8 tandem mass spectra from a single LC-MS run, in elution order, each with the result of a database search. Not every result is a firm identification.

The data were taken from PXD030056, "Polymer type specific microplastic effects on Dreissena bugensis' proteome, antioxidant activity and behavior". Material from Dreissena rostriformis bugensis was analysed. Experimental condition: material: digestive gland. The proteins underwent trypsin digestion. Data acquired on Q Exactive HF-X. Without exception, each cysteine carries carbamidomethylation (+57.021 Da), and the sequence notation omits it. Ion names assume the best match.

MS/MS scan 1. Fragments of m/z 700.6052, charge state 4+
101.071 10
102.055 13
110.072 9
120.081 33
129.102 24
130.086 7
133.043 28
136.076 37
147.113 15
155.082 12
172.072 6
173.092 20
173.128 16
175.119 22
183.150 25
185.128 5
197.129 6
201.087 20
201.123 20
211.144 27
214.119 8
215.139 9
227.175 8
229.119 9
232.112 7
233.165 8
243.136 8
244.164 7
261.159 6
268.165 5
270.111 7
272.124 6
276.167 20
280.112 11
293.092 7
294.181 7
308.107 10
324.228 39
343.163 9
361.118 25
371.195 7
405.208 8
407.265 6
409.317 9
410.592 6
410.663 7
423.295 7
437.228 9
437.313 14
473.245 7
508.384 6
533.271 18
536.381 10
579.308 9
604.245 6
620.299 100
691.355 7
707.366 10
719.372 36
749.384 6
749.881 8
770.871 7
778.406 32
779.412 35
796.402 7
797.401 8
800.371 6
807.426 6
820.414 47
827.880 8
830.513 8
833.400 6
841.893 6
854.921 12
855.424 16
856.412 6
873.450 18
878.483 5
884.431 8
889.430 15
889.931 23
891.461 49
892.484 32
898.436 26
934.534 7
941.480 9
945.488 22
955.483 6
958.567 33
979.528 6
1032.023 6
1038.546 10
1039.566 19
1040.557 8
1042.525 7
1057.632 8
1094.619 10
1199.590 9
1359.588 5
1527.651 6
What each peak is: nothing assigned
ID: no confident match

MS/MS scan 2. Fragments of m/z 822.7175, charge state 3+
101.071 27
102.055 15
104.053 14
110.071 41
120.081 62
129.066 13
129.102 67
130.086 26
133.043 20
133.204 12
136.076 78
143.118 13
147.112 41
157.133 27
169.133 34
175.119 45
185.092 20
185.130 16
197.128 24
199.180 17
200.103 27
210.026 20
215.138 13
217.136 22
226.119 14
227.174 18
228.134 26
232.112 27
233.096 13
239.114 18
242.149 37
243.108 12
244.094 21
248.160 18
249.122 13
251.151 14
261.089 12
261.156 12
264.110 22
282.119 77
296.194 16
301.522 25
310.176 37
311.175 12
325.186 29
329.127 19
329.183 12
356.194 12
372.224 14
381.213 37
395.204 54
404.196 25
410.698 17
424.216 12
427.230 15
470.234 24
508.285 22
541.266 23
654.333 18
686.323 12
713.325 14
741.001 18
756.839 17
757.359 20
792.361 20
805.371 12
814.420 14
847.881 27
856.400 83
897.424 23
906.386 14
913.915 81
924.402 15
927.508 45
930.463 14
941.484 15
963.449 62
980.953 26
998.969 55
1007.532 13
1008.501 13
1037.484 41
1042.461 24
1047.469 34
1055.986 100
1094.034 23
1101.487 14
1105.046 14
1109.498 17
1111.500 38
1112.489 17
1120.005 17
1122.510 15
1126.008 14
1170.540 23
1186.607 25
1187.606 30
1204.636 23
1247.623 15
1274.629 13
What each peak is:
y1 +R	175.119
y7	897.424
y11²⁺	713.325
y12²⁺ +S	756.839
y13²⁺ +A	792.361
y14²⁺ +Q	856.400
y15²⁺ +D	913.915
y16²⁺ +V	963.449
y17²⁺ +A	998.969
y18²⁺ +N	1055.986
y19²⁺ +Q	1120.005
b2 +(carb)-AL	228.134
b3 +Q	356.194
b4 +N	470.234
b5 +A	541.266
y3-NH3	372.224
y14-NH3²⁺	847.881
y18-NH3²⁺	1047.469
y19-NH3²⁺	1111.500
b12-H2O²⁺	654.333
internal LQNA	427.230
Imm-Q	101.071
Imm-E	102.055
Imm-Y	136.076
ID: (carb)-ALQNAVDQASQREDSYEETIR
Certainty: 0.65

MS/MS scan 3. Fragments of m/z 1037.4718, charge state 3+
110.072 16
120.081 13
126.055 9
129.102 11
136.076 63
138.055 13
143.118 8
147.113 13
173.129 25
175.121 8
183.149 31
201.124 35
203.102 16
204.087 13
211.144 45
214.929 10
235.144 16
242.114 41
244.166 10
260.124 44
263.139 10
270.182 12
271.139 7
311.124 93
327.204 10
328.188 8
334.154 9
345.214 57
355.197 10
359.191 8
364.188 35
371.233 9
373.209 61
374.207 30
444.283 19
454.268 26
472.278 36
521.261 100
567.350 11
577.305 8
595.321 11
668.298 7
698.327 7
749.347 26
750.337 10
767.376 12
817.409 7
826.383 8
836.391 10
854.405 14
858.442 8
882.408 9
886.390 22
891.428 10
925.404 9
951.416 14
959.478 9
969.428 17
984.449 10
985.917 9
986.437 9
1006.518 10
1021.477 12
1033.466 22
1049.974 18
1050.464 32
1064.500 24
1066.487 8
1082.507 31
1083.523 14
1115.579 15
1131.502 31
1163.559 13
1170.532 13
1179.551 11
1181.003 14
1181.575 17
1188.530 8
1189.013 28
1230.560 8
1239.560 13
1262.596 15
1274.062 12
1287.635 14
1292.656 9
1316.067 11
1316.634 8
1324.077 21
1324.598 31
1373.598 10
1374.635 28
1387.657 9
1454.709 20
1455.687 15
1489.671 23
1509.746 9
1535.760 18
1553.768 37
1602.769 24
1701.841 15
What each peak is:
y1 +R	175.121
y7	749.347
y8 +H	886.390
y9 +F	1033.466
y10 +H	1170.532
y18²⁺	1021.477
y19²⁺ +G	1049.974
y20²⁺ +Y	1131.502
y21²⁺ +D	1189.013
y24²⁺ +GNV	1324.077
y25²⁺ +V	1373.598
b2 +SI	201.124
b3 +Y	364.188
y14-H2O²⁺	826.383
a2	173.129
internal VGN	271.139
Imm-H	110.072
Imm-F	120.081
Imm-Y	136.076
ID: SIYVGNVDYGATAEELEQHFHGCGSVNR via the M+1 peak
Certainty: 0.85
Alternatives: SIYVGN(deam)VDYGATAEELEQHFHGCGSVNR (0.05)
Modifications: only the fixed ones
Explained intensity: 22%
Protein: RRM domain-containing protein (DPMN_173751, A0A9D4IHX4)
Residues: 108-135

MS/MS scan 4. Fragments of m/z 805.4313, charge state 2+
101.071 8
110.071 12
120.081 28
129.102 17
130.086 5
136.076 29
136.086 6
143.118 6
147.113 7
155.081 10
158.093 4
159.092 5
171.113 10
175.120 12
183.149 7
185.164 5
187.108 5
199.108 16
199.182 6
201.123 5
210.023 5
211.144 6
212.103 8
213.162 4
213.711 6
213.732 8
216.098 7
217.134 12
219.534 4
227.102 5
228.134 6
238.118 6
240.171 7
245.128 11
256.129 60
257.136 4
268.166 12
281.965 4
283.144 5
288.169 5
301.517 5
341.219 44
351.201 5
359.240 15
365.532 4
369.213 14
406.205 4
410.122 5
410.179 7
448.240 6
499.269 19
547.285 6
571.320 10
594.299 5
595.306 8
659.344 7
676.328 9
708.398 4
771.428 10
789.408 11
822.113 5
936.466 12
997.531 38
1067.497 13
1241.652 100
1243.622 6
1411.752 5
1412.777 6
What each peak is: nothing assigned
ID: not identified

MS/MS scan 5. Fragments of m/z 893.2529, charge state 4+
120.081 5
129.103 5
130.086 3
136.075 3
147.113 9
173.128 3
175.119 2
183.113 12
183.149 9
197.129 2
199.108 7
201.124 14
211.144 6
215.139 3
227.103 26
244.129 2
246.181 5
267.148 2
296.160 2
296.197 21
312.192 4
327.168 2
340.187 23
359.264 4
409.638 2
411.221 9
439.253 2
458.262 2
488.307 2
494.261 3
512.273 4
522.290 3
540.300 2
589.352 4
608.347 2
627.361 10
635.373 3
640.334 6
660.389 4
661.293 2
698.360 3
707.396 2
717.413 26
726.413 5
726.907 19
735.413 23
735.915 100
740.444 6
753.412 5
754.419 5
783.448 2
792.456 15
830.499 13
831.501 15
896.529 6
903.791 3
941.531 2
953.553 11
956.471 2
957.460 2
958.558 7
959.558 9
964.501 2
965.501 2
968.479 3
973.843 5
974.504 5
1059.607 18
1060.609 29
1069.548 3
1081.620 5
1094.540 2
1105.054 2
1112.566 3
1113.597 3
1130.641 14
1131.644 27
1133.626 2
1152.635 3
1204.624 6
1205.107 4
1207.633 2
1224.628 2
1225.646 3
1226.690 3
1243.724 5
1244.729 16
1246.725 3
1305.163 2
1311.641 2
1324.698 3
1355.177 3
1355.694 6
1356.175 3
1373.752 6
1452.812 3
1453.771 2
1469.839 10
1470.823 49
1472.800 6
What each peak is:
y1 +K	147.113
y2 +V	246.181
y3 +L	359.264
y4 +E	488.307
y5 +T	589.352
y6 +A	660.389
y7 +G	717.413
y8 +L	830.499
y9 +Q	958.558
y10 +T	1059.607
y11 +A	1130.641
y12 +L	1243.724
y14²⁺ +PE	735.413
y1-H2O	129.103
y1-NH3	130.086
y9-NH3	941.531
y12-NH3	1226.690
y14-H2O²⁺	726.413
y15-NH3²⁺	783.448
internal TIP	312.192
internal IPE	340.187
internal PELA	411.221
internal PELAT	512.273
internal PELATQ	640.334
Imm-F	120.081
y14²⁺ 13C	735.915
y8 13C	831.501
y9 13C	959.558
y10 13C	1060.609
y11 13C	1131.644
y12 13C	1244.729
ID: M(ox)MRLLVLFAFVGFASALTIPELATQLGATELVK via the M+3 peak
Certainty: 0.55
Alternatives: MM(ox)RLLVLFAFVGFASALTIPELATQLGATELVK via the M+3 peak (0.30)
Protein: FAS1 domain-containing protein (DPMN_136189, A0A9D4G0F2)
Residues: 1-33

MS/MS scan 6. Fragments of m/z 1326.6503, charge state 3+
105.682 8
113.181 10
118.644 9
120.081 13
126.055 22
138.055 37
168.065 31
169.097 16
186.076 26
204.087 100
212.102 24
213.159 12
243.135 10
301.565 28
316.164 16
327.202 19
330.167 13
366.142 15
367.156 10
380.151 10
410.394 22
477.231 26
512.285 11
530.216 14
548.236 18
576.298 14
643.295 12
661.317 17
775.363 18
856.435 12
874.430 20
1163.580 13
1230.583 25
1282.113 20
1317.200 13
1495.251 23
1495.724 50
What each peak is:
y4	477.231
y5 +V	576.298
y11	1163.580
y29²⁺	1495.724
b2 +LV	213.159
b3 +N	327.202
b8	874.430
internal PAF	316.164
internal SEL	330.167
internal PAYSE	548.236
internal PAYSEL	661.317
Imm-F	120.081
ID: LVNPAYSELPAFLTPDGGLN(deam)SGFMIAHCTAAALVSENK via the M+1 peak
Certainty: 0.45
Alternatives: LVNPAYSELPAFLTPDGGLNSGFMIAHCTAAALVSENK via the M+2 peak (0.15)

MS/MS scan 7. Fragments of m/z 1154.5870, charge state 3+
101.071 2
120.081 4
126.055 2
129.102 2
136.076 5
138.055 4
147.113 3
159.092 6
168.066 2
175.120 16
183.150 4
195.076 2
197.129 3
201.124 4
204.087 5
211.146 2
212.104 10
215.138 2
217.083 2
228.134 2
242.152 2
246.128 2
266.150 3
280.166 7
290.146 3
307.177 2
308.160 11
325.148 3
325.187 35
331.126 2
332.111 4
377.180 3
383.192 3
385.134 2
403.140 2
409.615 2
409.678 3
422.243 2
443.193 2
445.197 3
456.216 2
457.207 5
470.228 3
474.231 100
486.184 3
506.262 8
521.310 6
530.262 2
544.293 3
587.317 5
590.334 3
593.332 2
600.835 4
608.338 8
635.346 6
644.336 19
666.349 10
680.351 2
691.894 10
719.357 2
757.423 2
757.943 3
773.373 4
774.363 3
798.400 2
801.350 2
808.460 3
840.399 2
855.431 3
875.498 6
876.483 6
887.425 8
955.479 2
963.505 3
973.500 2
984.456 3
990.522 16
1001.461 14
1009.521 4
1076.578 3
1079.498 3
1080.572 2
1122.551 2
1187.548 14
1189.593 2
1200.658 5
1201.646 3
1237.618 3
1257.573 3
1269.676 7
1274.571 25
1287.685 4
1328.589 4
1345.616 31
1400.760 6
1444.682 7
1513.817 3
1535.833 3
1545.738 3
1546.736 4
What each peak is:
y1 +R	175.120
y2 +D	290.146
y3 +S	377.180
y4 +P	474.231
y5 +L	587.317
y6 +G	644.336
y7 +E	773.373
y8 +N	887.425
y9 +N	1001.461
y10 +W	1187.548
y11 +S	1274.571
y12 +A	1345.616
y13 +V	1444.682
y14 +T	1545.738
b2 +NP	212.104
b3 +I	325.187
b4 +P	422.243
b5 +V	521.310
b6 +S	608.338
b9 +PGL	875.498
b10 +D	990.522
b12 +PL	1200.658
b13 +S	1287.685
b14 +L	1400.760
y4-H2O	456.216
y4-NH3	457.207
y9-NH3	984.456
y11-NH3	1257.573
y12-NH3	1328.589
b2-NH3	195.076
b3-H2O	307.177
b3-NH3	308.160
b6-H2O	590.334
b10-NH3	973.500
b13-H2O	1269.676
internal PI-CO	183.150
internal PV	197.129
internal LS	201.124
internal PI	211.146
internal LT	215.138
internal TD	217.083
internal TDD	332.111
internal PGLD	383.192
internal PGLDPL	593.332
Imm-W	159.092
y14 13C	1546.736
ID: NPIPVSPGLDPLSLLTDDATVASWNNEGLPSDR via the M+1 peak
Certainty: 0.99
Modifications: none
Explained intensity: 71%
Protein: AAA+ ATPase domain-containing protein (DPMN_000577, A0A9D4MFM2)
Residues: 3005-3037

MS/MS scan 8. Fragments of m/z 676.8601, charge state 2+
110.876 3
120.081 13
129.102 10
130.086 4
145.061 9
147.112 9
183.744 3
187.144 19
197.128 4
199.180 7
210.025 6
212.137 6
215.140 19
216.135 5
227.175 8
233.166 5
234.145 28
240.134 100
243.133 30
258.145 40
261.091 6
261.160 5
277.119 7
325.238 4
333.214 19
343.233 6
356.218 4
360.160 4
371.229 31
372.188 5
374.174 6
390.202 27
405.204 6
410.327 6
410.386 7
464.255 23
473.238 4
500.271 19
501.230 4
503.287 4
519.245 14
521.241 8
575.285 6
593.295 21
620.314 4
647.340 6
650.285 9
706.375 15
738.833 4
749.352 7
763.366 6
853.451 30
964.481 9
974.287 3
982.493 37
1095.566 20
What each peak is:
y1 +K	147.112
y2 +S	234.145
y3 +V	333.214
y4 +M	464.255
y5 +E	593.295
y6 +I	706.375
y7 +F	853.451
y8 +E	982.493
y9 +I	1095.566
b1 +(carb)-T	145.061
b2 +I	258.145
b3 +I	371.229
b4 +E	500.271
b5 +F	647.340
y1-H2O	129.102
y1-NH3	130.086
y2-H2O	216.135
y5-H2O	575.285
y8-H2O	964.481
b2-H2O	240.134
a3	343.233
internal II-CO	199.180
internal IE-CO	215.140
internal II	227.175
internal FI-CO	233.166
internal IE	243.133
internal EM	261.091
internal FI	261.160
internal EF	277.119
internal IIE	356.218
internal EMV	360.160
internal IEM	374.174
internal IEF	390.202
internal IIEF	503.287
internal EFIE	519.245
internal FIEM	521.241
Imm-F	120.081
ID: (carb)-TIIEFIEMVSK
Certainty: 0.90
Modifications: carbamylation on the N-terminus
Explained intensity: 85%
Protein: Cytosol aminopeptidase (DPMN_167154, A0A9D4IYI9)
Residues: 490-500